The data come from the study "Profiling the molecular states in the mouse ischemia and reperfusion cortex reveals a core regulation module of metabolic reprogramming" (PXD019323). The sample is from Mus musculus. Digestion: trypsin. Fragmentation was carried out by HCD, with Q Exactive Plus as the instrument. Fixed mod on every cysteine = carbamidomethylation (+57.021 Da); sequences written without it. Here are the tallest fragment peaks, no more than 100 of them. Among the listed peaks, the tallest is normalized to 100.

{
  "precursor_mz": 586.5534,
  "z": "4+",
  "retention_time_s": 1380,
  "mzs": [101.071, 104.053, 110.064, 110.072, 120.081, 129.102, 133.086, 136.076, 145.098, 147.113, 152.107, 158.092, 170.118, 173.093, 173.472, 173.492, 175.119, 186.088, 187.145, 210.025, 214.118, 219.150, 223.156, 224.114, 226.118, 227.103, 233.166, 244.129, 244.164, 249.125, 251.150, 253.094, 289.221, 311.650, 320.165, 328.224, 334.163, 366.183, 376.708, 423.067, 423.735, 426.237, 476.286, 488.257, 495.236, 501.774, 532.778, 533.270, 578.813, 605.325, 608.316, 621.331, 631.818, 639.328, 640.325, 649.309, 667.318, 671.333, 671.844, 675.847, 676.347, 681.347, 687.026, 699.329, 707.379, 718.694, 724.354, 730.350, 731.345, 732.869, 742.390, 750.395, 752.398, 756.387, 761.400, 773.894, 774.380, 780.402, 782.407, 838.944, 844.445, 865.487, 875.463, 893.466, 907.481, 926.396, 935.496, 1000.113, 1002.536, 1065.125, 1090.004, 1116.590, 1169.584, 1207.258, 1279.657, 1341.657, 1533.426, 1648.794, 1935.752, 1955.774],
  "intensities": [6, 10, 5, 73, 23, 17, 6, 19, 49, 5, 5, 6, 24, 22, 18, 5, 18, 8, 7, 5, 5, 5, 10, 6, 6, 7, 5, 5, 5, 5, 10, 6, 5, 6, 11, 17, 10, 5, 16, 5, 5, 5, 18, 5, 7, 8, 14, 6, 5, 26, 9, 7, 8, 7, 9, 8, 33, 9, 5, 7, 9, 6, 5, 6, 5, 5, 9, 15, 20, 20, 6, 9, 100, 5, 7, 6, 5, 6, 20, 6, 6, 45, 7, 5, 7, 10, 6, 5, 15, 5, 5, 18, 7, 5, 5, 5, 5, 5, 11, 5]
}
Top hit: TANKDHLVNAYNHLFESK(hib)R
Confidence: probable, 85%
Not ruled out: other [outside chance, 15%]
Error: +3.3 ppm; Share of listed intensity explained: 63%; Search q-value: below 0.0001; From protein: Peptidyl-prolyl cis-trans isomerase FKBP3 (Fkbp3, Q62446); Protein positions: 53-71; Organism: Mus musculus; Order not fixed by the main ion series: T1-A2, N3-D5, S17-K18
Peak labels: y5 (752.398); imm(H) (110.072); a2 (145.098); y6 (865.487); b6 (667.318); y4 (605.325); imm(F) (120.081); b2 (173.093); b13-NH3 2+ (731.345); y12 2+ (782.407); y11 2+ (732.869); imm(Y) (136.076); y1 (175.119); y3 (476.286); y8 (1116.590); y7 (1002.536); b10 2+ (532.778); int(HL-CO) (223.156); int(HL) (251.150); b6 2+ (334.163); y10 2+ isotope (676.347); y11-NH3 2+ (724.354); b12 2+ (671.333); y9 2+ (640.325); int(AN) (186.088); y7 2+ (501.774); y9-NH3 2+ (631.818); b6-H2O (649.309); y10 2+ (675.847); int(NKDH) (495.236); a6 (639.328); y14 2+ (907.481); b7 (780.402); y1-NH3 (158.092); y12-NH3 2+ (773.894); int(DH) (253.094); y13 2+ (838.944); y9 (1279.657); int(KD) (244.129); b9-H2O 2+ (488.257); int(VN) (214.118); b12 (1341.657)